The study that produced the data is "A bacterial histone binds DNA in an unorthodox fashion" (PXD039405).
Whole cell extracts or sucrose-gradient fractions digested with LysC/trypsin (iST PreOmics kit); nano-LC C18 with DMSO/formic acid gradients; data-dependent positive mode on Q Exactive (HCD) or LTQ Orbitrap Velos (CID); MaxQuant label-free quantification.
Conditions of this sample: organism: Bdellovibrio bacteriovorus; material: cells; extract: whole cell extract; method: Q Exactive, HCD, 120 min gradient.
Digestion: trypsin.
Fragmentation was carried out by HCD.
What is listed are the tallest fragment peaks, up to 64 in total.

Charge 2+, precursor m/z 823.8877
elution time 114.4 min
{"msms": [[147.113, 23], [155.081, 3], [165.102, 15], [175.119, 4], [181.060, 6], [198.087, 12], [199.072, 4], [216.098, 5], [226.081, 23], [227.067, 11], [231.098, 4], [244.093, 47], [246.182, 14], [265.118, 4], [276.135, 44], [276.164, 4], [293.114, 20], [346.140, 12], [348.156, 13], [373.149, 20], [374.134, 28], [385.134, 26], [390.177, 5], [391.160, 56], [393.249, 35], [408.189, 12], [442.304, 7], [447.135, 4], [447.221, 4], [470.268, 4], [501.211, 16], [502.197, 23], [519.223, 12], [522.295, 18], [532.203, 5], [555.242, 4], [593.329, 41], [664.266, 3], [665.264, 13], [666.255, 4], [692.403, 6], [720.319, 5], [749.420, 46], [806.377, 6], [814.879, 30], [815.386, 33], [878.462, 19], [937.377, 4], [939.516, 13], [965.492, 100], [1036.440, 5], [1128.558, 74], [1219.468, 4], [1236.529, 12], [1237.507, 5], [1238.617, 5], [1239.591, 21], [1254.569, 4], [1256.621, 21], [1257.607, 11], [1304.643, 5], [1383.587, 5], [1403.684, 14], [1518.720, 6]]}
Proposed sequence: QDFQYSEGVAEFVK
Confidence: confident
Alternatives: -
Chemical formula: C75H107N17O25 | Precursor error: -0.9 ppm | Backbone bonds with an ion: 13 of 13 | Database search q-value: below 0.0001 | From protein: DNA gyrase subunit B (gyrB, Q6MRR8) | Protein positions: 218-231 | Protein's organism: Bdellovibrio bacteriovorus | Observed mass: 1645.761 Da
Identified fragments: 147.113 y1; 246.182 y2; 393.249 y3; 522.295 y4; 593.329 y5; 692.403 y6; 749.420 y7; 878.462 y8; 965.492 y9; 1128.558 y10; 1256.621 y11; 1403.684 y12; 1518.720 y13; 244.093 b2; 391.160 b3; 519.223 b4; 1238.617 y11-H2O; 1239.591 y11-NH3; 226.081 b2-H2O; 227.067 b2-NH3; 373.149 b3-H2O; 374.134 b3-NH3; 501.211 b4-H2O; 502.197 b4-NH3; 664.266 b5-H2O; 665.264 b5-NH3; 937.377 b8-H2O; 1036.440 b9-H2O; 1236.529 b11-H2O; 1237.507 b11-NH3; 1383.587 b12-H2O; 216.098 a2; 814.879 precursor-H2O 2+; 276.135 int(FQ); 348.156 int(AEF); 447.221 int(VAEF); 815.386 precursor-H2O 2+ 13C